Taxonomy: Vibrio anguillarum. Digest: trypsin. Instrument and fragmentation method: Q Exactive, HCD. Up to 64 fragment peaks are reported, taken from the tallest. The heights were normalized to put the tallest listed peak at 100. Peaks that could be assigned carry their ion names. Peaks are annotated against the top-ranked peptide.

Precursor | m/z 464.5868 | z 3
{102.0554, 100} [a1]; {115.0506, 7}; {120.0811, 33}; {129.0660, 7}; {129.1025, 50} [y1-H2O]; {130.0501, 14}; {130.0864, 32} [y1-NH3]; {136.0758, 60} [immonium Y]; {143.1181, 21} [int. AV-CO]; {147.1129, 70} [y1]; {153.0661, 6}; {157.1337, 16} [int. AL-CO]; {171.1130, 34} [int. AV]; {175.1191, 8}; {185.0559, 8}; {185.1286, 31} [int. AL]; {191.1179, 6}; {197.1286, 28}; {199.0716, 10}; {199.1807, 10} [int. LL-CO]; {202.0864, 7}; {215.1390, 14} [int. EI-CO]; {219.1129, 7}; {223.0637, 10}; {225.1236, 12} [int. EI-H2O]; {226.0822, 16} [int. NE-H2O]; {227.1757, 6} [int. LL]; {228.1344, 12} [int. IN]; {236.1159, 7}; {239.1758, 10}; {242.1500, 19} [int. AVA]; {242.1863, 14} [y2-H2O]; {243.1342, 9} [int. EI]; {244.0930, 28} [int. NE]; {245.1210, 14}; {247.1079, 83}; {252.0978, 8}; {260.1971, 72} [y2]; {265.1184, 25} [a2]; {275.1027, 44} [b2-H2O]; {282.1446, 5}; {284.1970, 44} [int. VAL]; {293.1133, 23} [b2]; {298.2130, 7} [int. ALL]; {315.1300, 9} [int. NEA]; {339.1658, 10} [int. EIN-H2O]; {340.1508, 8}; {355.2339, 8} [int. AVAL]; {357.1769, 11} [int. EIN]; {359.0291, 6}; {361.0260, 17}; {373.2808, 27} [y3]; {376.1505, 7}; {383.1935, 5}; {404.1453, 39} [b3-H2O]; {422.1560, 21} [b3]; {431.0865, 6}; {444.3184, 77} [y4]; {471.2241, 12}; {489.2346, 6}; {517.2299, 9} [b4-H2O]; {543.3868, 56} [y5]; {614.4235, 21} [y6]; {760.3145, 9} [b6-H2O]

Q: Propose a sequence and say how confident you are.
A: EYEINEAVALLK
Probability: 0.99

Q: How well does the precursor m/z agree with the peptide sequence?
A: With a calculated m/z of 464.5854, the error comes to +3.0 ppm.

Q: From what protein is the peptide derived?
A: Large ribosomal subunit protein uL1 (rplA, A0A191W0Z2), residues 20 to 31.

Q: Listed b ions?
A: b2 and b3.